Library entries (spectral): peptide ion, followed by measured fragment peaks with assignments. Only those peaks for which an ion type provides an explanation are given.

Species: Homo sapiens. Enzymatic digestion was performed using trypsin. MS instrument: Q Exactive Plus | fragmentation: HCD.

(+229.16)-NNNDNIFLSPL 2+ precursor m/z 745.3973
229.154: 100.00 y2,
801.365: 82.86 b5,
914.449: 50.98 b6,
1061.516: 34.47 b7,
120.080: 33.59 imm F,
687.323: 30.10 b4,
886.454: 24.44 a6,
230.169: 20.46 tag ion,
316.185: 11.70 y3,
1033.521: 11.49 a7,
185.091: 11.37 internal SP,
157.097: 9.69 internal SP-CO,
1174.600: 8.16 b8,
784.339: 7.13 b5-NH3,
1044.490: 6.89 b7-NH3,
233.164: 5.03 internal IF-CO,
1146.606: 4.99 a8,
572.296: 4.68 b3,
897.423: 4.49 b6-NH3,
344.211: 4.23 b1,
458.253: 3.63 b2,
1261.633: 3.32 b9,
1243.624: 3.31 b9-H2O,
773.371: 2.99 a5,
261.159: 2.87 internal IF
Match probability: 99%

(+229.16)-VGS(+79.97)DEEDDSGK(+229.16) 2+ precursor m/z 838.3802
789.386: 100.00 precursor-H3PO4++,
230.170: 25.29 tag ion,
520.328: 18.85 y3,
1058.445: 11.79 b8-H3PO4,
570.307: 10.75 b4-H3PO4,
635.354: 10.50 y4,
1008.465: 9.54 y7,
1249.534: 9.05 y10-H3PO4,
329.237: 6.79 b1,
943.418: 6.72 b7-H3PO4,
301.242: 5.90 a1,
455.280: 5.40 b3-H3PO4,
990.454: 4.45 y7-H2O,
750.380: 4.32 y5,
433.295: 4.26 y2,
1123.491: 3.74 y8,
376.274: 3.59 y1,
879.423: 3.52 y6,
386.258: 3.12 b2,
828.391: 2.65 b6-H3PO4,
1192.514: 2.39 y9-H3PO4,
699.349: 2.15 b5-H3PO4
Match probability: 99%

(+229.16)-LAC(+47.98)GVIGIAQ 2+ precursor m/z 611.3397
622.303: 100.00 b4,
147.076: 91.57 y1,
414.289: 84.04 b2,
218.113: 70.02 y2,
693.377: 45.19 a5,
721.371: 37.84 b5,
343.252: 28.78 b1,
201.086: 27.98 y2-NH3,
565.282: 23.43 b3,
315.258: 12.08 a1,
230.169: 8.38 tag ion,
171.112: 8.12 internal IG,
143.117: 7.66 internal IG-CO,
386.294: 7.04 a2,
200.102: 4.83 y2-H2O,
594.308: 4.72 a4,
834.456: 3.33 b6,
284.195: 2.98 internal IGI,
242.149: 2.86 internal GIA,
891.476: 1.86 b7,
185.128: 1.62 internal IA
Match probability: 90%